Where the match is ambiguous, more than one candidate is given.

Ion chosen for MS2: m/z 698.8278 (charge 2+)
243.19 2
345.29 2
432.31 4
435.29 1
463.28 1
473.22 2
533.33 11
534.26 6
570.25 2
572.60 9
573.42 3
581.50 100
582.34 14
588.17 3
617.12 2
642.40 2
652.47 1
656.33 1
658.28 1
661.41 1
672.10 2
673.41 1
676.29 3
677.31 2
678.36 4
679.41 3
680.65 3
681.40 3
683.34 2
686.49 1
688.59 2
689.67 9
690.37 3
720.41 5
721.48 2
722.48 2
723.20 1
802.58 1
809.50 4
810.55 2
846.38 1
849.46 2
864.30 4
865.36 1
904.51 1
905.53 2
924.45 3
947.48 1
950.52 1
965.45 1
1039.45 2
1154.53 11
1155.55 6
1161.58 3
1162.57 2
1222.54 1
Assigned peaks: 243.19 b2, 432.31 y4, 533.33 y5, 570.25 b5-18, 588.17 b5, 678.36 y6-18, 683.34 b6-18, 689.67 precursor-18(2+), 809.50 y7, 810.55 y7 isotope, 864.30 b7, 865.36 b7 isotope, 924.45 y8, 965.45 b8, 1039.45 y9, 1154.53 y10, 1155.55 y10 isotope, 1222.54 b11
Rank 1: IEDDDLYTSAVR
P(correct): 0.90
PTMs: none
Calculated monoisotopic mass: 1395.6518 Da
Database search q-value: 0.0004
Neutral mass: 1395.641 Da

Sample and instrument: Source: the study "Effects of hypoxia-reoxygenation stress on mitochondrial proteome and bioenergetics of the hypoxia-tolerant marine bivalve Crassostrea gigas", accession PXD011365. In terms of species, the sample is from Magallana gigas. Experimental condition: material: gill mitochondria; extract: phosphoprotein-enriched mitochondrial proteins. Digested with trypsin. Peptide fragmentation: CID. The fragment scans are low resolution (about ±0.5 m/z).